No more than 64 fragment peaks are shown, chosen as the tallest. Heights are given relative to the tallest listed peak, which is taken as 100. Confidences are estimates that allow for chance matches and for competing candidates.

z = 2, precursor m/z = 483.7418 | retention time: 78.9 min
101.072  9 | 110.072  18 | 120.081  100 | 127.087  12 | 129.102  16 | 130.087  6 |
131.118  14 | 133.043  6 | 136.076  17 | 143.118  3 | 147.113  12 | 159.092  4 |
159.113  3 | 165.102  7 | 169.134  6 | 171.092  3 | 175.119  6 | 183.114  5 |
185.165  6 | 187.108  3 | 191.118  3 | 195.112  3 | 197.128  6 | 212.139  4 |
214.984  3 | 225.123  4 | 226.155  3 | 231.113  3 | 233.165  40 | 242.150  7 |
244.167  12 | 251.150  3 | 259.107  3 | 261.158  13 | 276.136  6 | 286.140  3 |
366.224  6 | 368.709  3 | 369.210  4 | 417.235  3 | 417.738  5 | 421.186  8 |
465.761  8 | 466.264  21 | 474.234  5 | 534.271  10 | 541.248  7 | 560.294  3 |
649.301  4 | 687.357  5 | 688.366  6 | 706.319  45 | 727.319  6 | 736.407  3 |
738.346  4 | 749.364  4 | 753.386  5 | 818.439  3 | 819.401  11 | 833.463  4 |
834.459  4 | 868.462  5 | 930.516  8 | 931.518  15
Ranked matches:
- FLGDLC(+57.02)NK, good
Modifications: carbamidomethylation on C6
Elemental formula: C42H67N11O13S
Monoisotopic mass: 965.4641 Da
Error: +5.2 ppm
Share of listed intensity explained: 47%
Cleavages seen: 7 of 7
Protein: Sterol-4-alpha-carboxylate 3-dehydrogenase, decarboxylating (NSDHL, A0A8V0YP23)
Organism: Gallus gallus
Measured neutral mass: 965.469 Da
Order taken from the database: none
Peak labels: 120.081 (Imm-F) | 129.102 (y1-H2O) | 130.087 (y1-NH3) | 133.043 (Imm-C(cam)) | 147.113 (y1) | 233.165 (a2) | 261.158 (b2) | 286.140 (LGD internal) | 421.186 (y3) | 534.271 (y4) | 649.301 (y5) | 706.319 (b6) | 819.401 (y7)

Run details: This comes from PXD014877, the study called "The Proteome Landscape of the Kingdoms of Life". Recorded for this sample: organism: Gallus gallus; fraction: high-pH fraction 7. Enzymatic digestion was performed using trypsin. Mass spectrometer Q Exactive, fragmentation HCD.